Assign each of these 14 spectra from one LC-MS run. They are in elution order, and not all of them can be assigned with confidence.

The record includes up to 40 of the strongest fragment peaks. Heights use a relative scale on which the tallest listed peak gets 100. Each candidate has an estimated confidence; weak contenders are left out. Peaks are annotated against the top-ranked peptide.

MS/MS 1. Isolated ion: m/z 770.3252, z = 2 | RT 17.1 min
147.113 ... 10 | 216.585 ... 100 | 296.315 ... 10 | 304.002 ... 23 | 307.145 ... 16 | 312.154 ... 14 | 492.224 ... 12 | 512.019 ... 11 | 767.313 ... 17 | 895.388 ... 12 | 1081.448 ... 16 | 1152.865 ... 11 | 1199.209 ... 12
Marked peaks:
y1: 147.113
y2: 307.145
b3-H2O: 312.154
y4: 492.224
y6: 767.313
y7: 895.388
y9: 1081.448
Sequence: LSEEGEQM(ox)QNAC(cam)K [very strong]
Theoretical neutral mass: 1538.6341 Da; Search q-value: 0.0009; Source protein: Gem-associated protein 5 (GEMIN5, E1BJG3); Position in protein: 1347-1359; Species: Bos taurus; Neutral mass: 1538.636 Da

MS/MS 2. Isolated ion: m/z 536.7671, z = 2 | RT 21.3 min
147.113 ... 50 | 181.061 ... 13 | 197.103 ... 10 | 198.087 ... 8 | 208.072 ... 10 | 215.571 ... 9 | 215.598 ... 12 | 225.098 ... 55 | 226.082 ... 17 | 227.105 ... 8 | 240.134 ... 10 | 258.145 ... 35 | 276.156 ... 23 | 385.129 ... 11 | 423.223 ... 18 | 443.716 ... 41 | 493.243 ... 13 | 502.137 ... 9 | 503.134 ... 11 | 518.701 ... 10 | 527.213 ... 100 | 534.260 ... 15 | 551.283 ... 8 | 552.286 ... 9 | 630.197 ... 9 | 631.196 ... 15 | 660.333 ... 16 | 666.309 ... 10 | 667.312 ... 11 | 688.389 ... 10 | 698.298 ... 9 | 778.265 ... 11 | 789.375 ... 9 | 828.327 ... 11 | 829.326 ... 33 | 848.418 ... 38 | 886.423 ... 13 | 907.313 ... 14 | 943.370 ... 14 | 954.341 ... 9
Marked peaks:
y7++: 443.716
y5: 660.333
y6: 789.375
y7: 886.423
Sequence: VSPEVEQER [strong]
Theoretical neutral mass: 1071.5197 Da; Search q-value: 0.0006; Neutral mass: 1071.520 Da

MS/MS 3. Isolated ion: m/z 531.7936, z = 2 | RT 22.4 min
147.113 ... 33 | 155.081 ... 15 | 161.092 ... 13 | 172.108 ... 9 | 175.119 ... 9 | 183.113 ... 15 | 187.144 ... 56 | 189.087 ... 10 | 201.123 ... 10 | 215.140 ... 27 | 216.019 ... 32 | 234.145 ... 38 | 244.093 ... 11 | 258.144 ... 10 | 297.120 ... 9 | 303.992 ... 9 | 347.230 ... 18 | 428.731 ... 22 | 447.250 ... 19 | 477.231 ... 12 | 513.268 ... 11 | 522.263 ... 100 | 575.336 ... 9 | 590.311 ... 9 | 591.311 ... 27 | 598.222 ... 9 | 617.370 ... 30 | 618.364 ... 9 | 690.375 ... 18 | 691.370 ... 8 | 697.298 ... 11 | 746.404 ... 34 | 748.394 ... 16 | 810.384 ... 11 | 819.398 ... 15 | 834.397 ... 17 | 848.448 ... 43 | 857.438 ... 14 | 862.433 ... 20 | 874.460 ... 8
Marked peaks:
y1: 147.113
a2: 187.144
b2: 215.140
y2-NH3: 258.144
y5: 591.311
y6: 690.375
y8: 848.448
Sequence: TLSAVSTQQK [strong]
Theoretical neutral mass: 1061.5717 Da; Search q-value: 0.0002; Source protein: Golgin A2 (GOLGA2, A0A3Q1LTM9); Position in protein: 305-314; Species: Bos taurus; Neutral mass: 1061.573 Da

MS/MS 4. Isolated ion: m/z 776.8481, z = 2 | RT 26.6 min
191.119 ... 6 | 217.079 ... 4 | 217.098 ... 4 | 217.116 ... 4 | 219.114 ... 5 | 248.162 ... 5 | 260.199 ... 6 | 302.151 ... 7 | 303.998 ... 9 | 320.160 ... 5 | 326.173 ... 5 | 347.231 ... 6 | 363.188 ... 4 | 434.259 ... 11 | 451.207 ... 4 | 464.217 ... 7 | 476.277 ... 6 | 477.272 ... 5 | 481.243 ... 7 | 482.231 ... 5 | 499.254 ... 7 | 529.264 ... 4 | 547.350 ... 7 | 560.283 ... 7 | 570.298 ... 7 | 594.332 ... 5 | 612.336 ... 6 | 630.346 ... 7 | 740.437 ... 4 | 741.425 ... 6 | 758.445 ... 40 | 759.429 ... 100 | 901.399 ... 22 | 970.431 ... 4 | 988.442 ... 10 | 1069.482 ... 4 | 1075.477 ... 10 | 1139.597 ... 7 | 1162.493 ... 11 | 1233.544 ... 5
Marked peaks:
a2: 191.119
b2: 219.114
b3-H2O: 302.151
b3: 320.160
y8++: 451.207
y5: 560.283
y8: 901.399
y9-H2O: 970.431
y9: 988.442
y10: 1075.477
y11: 1162.493
y12: 1233.544
Sequence: AFTASSSPEDGQEAR [very strong]
Theoretical neutral mass: 1551.6801 Da; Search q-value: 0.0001; Source protein: Paternally-expressed gene 3 protein (PEG3, Q6H236); Position in protein: 732-746; Species: Bos taurus; Neutral mass: 1551.682 Da

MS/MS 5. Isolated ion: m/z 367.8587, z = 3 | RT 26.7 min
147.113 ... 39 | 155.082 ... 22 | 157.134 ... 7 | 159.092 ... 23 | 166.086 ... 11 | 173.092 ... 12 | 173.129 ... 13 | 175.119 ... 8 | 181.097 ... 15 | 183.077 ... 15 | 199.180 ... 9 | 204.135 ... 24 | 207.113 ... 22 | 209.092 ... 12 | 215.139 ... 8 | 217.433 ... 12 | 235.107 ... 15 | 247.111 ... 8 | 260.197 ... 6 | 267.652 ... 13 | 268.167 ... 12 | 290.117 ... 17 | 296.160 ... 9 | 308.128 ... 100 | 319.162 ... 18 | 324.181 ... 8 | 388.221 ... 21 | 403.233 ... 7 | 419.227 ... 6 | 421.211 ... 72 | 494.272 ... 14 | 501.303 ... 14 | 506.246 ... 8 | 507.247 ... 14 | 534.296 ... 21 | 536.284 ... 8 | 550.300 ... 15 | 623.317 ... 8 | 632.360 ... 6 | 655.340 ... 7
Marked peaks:
y1: 147.113
b2: 247.111
y2: 260.197
y7-H2O++: 419.227
y5: 655.340
Sequence: VM(ox)SIEHEIK [strong]
Theoretical neutral mass: 1100.5536 Da; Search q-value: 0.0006; Source protein: Signal transducer and activator of transcription (STAT1, A0A3Q1ME65); Position in protein: 221-229; Species: Bos taurus; Neutral mass: 1100.554 Da

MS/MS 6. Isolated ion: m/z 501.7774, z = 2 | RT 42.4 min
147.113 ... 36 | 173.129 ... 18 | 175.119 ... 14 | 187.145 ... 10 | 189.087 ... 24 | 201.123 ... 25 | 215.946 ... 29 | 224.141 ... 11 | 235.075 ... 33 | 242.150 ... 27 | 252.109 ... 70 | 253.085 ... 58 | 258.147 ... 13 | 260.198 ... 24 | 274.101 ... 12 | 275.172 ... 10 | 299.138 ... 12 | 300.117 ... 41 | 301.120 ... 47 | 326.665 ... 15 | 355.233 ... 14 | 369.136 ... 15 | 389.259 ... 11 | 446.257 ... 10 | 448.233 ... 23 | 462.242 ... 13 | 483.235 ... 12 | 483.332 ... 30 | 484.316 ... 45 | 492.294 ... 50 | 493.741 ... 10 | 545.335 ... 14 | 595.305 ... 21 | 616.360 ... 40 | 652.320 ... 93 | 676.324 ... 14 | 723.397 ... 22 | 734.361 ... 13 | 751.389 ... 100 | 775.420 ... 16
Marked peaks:
y1: 147.113
b3: 274.101
y4: 446.257
y6: 616.360
Sequence: GDTLAVAEVK [moderate] / TGDILQDLK [very weak]
More than one peptide fits the precursor and some of the fragments.
Neutral mass: 1001.540 Da

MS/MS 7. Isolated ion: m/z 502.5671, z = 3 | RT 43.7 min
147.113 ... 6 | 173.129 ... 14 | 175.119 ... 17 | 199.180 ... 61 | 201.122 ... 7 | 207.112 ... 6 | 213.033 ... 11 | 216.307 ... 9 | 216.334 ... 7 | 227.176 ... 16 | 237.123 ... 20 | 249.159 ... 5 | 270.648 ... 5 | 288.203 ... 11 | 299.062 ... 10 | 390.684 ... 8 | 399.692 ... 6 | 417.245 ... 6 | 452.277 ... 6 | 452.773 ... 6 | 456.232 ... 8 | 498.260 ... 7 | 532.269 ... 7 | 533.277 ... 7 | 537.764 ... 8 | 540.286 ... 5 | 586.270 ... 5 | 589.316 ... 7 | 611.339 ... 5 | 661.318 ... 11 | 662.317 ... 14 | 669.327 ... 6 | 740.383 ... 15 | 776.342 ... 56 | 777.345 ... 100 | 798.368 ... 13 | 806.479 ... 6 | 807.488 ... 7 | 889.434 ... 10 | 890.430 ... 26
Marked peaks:
y1: 175.119
y4++: 270.648
y6-H2O++: 390.684
y6++: 399.692
y7++: 456.232
y8++: 537.764
y4: 540.286
y9-NH3++: 586.270
y5: 669.327
y6: 798.368
Sequence: ESTNYIEEHIDR [strong]
Theoretical neutral mass: 1504.6794 Da; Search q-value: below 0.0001; Source protein: Vacuolar protein sorting-associated protein 33B (VPS33B, Q2HJ18); Position in protein: 378-389; Species: Bos taurus; Neutral mass: 1504.679 Da
Likely also present: LLDEDEIR (2+), giving b2 227.176, y2 288.203, y3 417.245, y4 532.269, y5 661.318, y6 776.342

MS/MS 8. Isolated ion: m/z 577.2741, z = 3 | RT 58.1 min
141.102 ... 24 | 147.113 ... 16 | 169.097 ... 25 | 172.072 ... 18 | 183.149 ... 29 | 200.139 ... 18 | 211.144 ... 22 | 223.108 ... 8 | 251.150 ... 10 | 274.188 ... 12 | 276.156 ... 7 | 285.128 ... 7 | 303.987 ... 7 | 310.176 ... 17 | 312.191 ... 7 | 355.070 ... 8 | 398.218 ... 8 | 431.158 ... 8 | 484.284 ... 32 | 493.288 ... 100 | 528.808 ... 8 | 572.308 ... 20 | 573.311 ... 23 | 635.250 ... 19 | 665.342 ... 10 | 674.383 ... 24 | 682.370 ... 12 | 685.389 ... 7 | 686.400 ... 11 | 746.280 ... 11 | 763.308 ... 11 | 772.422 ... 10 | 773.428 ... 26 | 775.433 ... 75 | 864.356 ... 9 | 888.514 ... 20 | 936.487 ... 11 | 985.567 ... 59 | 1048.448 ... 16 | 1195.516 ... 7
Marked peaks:
y1: 147.113
b2: 172.072
y2: 276.156
y5: 635.250
b6-NH3: 665.342
b6: 682.370
y6-NH3: 746.280
y6: 763.308
y7: 864.356
y9: 1048.448
y10: 1195.516
Sequence: GNLLHFPSTQDDEEK [very strong]
Theoretical neutral mass: 1728.7955 Da; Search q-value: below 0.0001; Source protein: TP53-binding protein 1 (TP53BP1, E1BDS6); Position in protein: 1054-1068; Species: Bos taurus; Neutral mass: 1728.800 Da

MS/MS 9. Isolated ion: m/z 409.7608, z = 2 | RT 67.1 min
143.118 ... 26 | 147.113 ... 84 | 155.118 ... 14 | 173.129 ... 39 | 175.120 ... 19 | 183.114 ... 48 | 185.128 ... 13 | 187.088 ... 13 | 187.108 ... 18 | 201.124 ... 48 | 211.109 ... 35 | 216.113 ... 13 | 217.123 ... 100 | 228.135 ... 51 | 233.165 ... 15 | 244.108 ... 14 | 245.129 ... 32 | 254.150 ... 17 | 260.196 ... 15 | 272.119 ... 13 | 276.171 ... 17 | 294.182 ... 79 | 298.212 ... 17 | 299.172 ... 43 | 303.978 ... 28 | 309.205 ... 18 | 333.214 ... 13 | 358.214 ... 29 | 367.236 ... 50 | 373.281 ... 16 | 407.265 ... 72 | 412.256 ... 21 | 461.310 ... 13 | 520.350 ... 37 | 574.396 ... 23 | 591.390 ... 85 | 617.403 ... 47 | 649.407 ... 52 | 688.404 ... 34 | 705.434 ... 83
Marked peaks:
y1: 147.113
b2-NH3: 211.109
b2: 228.135
y2: 260.196
internal-LAL: 298.212
b3: 299.172
y3: 407.265
b4: 412.256
y4: 520.350
y5: 591.390
Sequence: NLALFLK [strong] / LNALFLK [very weak]
The peaks leave doubt about the order of one residue pair.
Theoretical neutral mass: 817.5062 Da; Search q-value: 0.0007; Source protein: Fibrocystin-L (PKHD1L1, A0A3Q1MSR4); Position in protein: 3975-3981; Species: Bos taurus; Neutral mass: 817.507 Da

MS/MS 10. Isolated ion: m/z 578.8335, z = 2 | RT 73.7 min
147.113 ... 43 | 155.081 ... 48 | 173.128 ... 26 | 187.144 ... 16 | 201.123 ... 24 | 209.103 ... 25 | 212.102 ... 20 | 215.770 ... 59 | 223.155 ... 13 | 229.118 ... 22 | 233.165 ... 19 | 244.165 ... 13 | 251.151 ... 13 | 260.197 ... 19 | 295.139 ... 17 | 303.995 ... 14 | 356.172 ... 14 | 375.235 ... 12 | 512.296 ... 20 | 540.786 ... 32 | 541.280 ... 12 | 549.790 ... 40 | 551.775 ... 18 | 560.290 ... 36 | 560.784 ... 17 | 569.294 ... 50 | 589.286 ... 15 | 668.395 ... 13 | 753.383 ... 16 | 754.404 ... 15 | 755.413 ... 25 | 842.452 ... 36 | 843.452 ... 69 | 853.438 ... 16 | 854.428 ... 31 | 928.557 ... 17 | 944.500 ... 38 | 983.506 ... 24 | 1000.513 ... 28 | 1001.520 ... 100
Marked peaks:
y1: 147.113
a2: 201.123
b2: 229.118
y2: 244.165
y6: 668.395
y8: 928.557
Sequence: VEFLVEPVPK [strong]
Theoretical neutral mass: 1155.6540 Da; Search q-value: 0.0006; Source protein: Cytosolic endo-beta-N-acetylglucosaminidase (ENGASE, E1BE05); Position in protein: 705-714; Species: Bos taurus; Neutral mass: 1155.652 Da

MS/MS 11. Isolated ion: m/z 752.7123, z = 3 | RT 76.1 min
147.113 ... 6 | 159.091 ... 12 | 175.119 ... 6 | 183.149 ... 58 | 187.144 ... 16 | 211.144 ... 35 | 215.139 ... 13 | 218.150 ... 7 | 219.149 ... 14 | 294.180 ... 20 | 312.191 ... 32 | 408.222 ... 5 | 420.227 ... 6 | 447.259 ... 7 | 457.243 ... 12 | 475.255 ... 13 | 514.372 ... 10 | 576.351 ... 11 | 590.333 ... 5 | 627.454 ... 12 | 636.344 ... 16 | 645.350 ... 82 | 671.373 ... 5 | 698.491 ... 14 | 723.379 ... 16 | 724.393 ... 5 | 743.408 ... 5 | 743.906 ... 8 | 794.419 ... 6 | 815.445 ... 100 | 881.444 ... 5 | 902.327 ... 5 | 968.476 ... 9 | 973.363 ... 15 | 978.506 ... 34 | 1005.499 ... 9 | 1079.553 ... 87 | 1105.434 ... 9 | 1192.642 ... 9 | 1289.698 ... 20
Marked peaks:
y1: 175.119
a2: 219.149
y4: 514.372
y11++: 576.351
y5: 627.454
y6: 698.491
y19++: 1005.499
b10: 1105.434
Sequence: VFDNTC(cam)HSGSPGGNQALLLLR [strong]
Theoretical neutral mass: 2255.1117 Da; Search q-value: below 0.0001; Source protein: Leucine-rich PPR motif-containing protein, mitochondrial (LRPPRC, A0AAA9SR44); Position in protein: 109-129; Species: Bos taurus; Neutral mass: 2255.115 Da

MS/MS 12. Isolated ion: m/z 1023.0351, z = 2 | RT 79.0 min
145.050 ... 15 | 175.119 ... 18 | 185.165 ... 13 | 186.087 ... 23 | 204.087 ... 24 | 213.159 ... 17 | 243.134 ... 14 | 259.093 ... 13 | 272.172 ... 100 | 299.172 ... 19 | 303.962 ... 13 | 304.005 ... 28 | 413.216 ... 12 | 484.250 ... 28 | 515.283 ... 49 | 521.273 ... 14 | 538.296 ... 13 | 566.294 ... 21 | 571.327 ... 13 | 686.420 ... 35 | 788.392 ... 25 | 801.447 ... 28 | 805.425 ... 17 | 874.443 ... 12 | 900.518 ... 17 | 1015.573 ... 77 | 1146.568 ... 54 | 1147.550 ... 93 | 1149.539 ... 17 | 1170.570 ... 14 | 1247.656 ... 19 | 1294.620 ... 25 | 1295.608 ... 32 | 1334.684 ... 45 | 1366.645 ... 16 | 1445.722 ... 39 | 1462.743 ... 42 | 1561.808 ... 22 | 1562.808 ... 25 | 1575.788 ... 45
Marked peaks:
b2: 186.087
b3: 299.172
b4: 413.216
b5: 484.250
b6-NH3: 566.294
y7-NH3: 788.392
y7: 805.425
y9: 1015.573
y11: 1247.656
y12: 1334.684
y13-NH3: 1445.722
y13: 1462.743
y14: 1561.808
y14 isotope: 1562.808
Sequence: ANLNAVQSTMPLTSEEVLK [very strong]
Theoretical neutral mass: 2044.0511 Da; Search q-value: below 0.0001; Source protein: Serine/threonine kinase 31 (STK31, A0AAA9TTV1); Position in protein: 819-837; Species: Bos taurus; Neutral mass: 2044.056 Da

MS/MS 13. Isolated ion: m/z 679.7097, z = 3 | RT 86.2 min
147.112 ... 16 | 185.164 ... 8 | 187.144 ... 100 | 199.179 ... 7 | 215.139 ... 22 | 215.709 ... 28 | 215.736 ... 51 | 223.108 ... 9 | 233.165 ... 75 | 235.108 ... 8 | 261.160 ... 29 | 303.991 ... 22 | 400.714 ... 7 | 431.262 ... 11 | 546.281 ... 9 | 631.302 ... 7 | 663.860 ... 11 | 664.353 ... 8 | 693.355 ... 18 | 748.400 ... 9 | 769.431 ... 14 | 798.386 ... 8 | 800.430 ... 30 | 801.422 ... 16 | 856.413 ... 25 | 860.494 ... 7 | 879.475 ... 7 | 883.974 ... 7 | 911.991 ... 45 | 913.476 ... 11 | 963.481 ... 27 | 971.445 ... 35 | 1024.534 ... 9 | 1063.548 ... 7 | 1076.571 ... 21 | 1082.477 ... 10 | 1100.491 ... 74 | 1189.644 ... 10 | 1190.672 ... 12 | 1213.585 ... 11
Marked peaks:
a2: 187.144
b2: 215.139
y7++: 400.714
y11++: 663.860
y7: 800.430
y17++: 911.991
y8: 963.481
y9: 1076.571
y10: 1189.644
Sequence: TLGSAAPLHLIYPSVENVR [strong]
Theoretical neutral mass: 2036.1055 Da; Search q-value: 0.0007; Source protein: Tyrosyl-DNA phosphodiesterase 1 (TDP1, A0AAA9T3H0); Position in protein: 433-451; Species: Bos taurus; Neutral mass: 2036.107 Da

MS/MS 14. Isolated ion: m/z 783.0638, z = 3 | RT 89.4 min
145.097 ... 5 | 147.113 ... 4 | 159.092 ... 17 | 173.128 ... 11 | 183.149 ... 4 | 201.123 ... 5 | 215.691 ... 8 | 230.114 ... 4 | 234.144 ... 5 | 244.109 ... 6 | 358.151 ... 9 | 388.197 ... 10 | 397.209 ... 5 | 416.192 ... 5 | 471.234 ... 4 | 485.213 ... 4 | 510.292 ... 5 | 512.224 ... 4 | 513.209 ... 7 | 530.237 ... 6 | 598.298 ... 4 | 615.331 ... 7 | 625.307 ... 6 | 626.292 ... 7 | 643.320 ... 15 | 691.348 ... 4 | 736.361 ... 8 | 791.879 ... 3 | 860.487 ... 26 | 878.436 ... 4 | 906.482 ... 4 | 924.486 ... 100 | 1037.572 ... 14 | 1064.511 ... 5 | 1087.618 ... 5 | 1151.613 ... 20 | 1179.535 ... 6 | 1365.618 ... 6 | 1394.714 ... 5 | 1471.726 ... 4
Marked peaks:
y1: 147.113
b2-H2O: 244.109
y7-NH3++: 397.209
y13++: 736.361
y14-NH3++: 791.879
y13: 1471.726
Sequence: FNPIYLQPQDFSSIHGINEK [weak]
Neutral mass: 2346.170 Da

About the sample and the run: The biological material was derived from Bos taurus. Experimental condition: material: testes parenchyma. Protein digestion was performed with trypsin. MS2 spectra: HCD, acquired on Q Exactive.